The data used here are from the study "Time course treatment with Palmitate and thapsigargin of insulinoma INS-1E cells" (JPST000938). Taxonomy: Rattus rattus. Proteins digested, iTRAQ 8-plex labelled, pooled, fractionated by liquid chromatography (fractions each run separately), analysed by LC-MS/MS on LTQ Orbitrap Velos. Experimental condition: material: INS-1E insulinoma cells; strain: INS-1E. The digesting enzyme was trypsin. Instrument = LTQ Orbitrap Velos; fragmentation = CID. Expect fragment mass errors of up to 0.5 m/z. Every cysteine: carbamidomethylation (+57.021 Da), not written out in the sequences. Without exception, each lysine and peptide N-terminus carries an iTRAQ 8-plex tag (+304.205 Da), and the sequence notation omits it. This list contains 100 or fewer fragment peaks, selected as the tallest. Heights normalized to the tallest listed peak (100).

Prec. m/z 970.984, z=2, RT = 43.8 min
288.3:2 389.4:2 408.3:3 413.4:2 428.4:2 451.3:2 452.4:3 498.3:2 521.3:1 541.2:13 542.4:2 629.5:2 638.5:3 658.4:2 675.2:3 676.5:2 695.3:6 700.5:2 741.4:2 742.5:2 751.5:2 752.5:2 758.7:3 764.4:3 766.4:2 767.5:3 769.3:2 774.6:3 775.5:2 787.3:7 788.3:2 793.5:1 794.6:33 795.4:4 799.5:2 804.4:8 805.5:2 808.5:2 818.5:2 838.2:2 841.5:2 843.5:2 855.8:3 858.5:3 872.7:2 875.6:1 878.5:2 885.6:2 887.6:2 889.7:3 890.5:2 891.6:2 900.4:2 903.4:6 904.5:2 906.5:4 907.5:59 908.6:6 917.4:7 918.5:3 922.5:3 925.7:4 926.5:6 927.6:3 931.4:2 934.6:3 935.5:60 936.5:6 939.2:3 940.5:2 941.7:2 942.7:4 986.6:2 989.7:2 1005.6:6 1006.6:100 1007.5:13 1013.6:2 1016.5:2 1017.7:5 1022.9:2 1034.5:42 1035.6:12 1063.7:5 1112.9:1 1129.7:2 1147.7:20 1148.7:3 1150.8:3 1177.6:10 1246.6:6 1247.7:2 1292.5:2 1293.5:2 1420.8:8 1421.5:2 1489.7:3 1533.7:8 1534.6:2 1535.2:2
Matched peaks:
408.3	y3 +M[Oxidation]EI
764.4	y6 +DQL
878.5	y7 +N
935.5	y8 +G
1034.5	y9 +V
1147.7	y10 +I
1246.6	y11 +V
1489.7	y13 +NE
452.4	b1 +M[Oxidation]
695.3	b3 +NE
794.6	b4 +V
907.5	b5 +I
1006.6	b6 +V
1063.7	b7 +G
1177.6	b8 +N
1420.8	b10 +DQ
1533.7	b11 +L
917.4	y8-H2O
1016.5	y9-H2O
1129.7	y10-H2O
889.7	b5-H2O
766.4	a4
795.4	b4 isotope
908.6	b5 isotope
936.5	y8 isotope
1007.5	b6 isotope
1035.6	y9 isotope
1148.7	y10 isotope
1247.7	y11 isotope
1534.6	b11 isotope
ID: M[Oxidation]NEVIVGNDQLM[Oxidation]EI
Reliability: 99%
Modified residues: oxidation on M1 and oxidation on M12 | Chemical formula: C74[13C]7H137N20[15N]O29S2 | Explained intensity: 70% | Measured neutral mass: 1939.953 Da | Order not shown by the fragments: N2-E3, D9-Q10, M12-I14